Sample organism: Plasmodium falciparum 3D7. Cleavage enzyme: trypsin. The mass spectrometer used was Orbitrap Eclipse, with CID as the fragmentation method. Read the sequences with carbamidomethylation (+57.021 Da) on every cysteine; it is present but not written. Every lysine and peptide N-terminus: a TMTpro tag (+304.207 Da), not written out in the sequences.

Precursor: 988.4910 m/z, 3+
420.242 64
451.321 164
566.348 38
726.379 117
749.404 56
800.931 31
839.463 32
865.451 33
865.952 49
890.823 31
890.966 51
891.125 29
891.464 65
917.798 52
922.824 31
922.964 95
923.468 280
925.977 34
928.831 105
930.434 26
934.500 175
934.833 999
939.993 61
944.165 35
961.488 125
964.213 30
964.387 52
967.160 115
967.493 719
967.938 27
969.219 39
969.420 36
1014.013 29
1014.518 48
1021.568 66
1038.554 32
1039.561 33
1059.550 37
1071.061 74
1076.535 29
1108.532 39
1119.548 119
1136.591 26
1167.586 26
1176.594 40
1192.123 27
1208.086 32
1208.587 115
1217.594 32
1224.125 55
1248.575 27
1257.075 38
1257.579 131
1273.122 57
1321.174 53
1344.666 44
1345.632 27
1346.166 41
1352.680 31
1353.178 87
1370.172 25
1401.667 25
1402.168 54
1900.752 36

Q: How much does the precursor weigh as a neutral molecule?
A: 2962.451 Da, found by subtracting 1.00728 from the m/z and multiplying the difference by 3.

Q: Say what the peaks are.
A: 451.321 [y1 +K]; 566.348 [y2 +D]; 726.379 [y3 +C]; 839.463 [y4 +I]; 1119.548 [y6 +S[+79.9663]L]; 420.242 [b1 +D]; 749.404 [b4 +ISE]; 800.931 [b9^2]; 865.451 [b10^2 +E]; 922.964 [b11^2 +D]; 1257.075 [b16^2]; 1021.568 [y6-H3PO4]; 1136.591 [y7-H3PO4]; 1014.013 [b13-H3PO4^2]; 1208.086 [b16-H3PO4^2]; 1248.575 [b16-NH3^2]; 967.160 [p-CH4SO^3]; 865.952 [b10^2 13C]; 1014.518 [b13-H3PO4^2 13C]

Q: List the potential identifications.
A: DISEGTM[+15.9949]NKEDS[+79.9663]LICDK
ID confidence: very high

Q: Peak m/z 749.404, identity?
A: The signal at m/z 749.404 corresponds to b4, namely the first 4 residues (DISE), charge 1+.

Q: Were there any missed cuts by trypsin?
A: 1, namely after K9.

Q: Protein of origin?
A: Ubiquitin-like protein, putative (PF3D7_1132000, Q8II45), residues 102 to 118.

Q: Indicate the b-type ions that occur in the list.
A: b1, b4, b9, b10, b11 and b16.